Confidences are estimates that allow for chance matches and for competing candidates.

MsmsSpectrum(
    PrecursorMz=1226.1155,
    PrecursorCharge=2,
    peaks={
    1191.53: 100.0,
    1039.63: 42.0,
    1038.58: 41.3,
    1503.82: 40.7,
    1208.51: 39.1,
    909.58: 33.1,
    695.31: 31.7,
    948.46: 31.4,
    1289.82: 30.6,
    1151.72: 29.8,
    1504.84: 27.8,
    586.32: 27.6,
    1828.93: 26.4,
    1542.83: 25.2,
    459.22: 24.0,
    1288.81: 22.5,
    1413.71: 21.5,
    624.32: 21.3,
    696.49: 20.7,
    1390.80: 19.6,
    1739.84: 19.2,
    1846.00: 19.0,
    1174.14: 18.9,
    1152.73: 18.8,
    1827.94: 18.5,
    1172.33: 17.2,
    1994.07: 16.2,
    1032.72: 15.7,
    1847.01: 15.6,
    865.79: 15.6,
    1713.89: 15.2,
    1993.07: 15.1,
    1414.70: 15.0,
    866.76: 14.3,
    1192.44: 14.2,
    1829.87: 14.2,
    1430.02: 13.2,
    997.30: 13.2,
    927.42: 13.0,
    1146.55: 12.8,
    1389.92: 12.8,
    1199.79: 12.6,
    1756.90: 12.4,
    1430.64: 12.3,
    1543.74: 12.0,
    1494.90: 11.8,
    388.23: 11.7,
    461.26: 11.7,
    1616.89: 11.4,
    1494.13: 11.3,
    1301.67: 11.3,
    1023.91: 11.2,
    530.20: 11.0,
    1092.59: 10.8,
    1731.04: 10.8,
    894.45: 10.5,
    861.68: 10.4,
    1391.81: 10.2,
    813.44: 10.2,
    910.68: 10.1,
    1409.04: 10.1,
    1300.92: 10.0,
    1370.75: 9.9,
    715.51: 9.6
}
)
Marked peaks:
* 461.26 = y4
* 624.32 = y5
* 695.31 = y6
* 909.58 = y8
* 1038.58 = y9
* 1151.72 = y10
* 1288.81 = y11
* 1389.92 = y12
* 1503.82 = y13
* 1616.89 = y14
* 1731.04 = y15
* 1846.00 = y16
* 1993.07 = y17
* 997.30 = y17^2
* 1032.72 = y18^2
* 388.23 = b3
* 459.22 = b4
* 948.46 = b8
* 1413.71 = b12
* 1542.83 = b13
* 1756.90 = b15
* 1827.94 = b16
* 1713.89 = y15-NH3
* 1828.93 = y16-NH3
* 1146.55 = b10-NH3
* 1739.84 = b15-NH3
* 910.68 = y8 iso1
* 1152.73 = y10 iso1
* 1414.70 = b12 iso1
* 1504.84 = y13 iso1
* 1543.74 = b13 iso1
* 1829.87 = y16-NH3 iso1
* 1847.01 = y16 iso1
* 1994.07 = y17 iso1
Putative peptide: (fo)-YPVAFDNINTHIETLAYNSLK (0.80); else another sequence or form (0.20)
Neutral mass: 2450.216 Da

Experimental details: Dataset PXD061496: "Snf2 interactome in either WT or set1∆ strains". Source species: Saccharomyces cerevisiae. Conditions of this sample: material: Snf2-GFP affinity purification; extract: GFP nanobody pull-down, in-gel trypsin digest. Protease for the digest: trypsin. Instrument of acquisition: Orbitrap Fusion. MS2 resolution: low (0.5 m/z tolerance).